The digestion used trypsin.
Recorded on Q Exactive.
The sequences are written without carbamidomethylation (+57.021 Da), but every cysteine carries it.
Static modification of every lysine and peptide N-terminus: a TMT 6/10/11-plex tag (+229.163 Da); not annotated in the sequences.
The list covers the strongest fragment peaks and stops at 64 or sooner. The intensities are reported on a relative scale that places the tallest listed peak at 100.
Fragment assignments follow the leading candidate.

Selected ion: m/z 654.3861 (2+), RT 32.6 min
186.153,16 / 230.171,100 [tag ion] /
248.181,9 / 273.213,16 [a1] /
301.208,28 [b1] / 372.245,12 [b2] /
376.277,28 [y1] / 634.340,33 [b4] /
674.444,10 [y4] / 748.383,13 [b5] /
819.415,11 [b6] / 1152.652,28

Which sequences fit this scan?
AAFDNALK (confidence 99%)

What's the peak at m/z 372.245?
At m/z 372.245: b2, corresponding to the first 2 residues (AA), charge 1+.

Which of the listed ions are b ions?
b1, b2, b4, b5 and b6.

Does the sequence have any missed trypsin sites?
None present.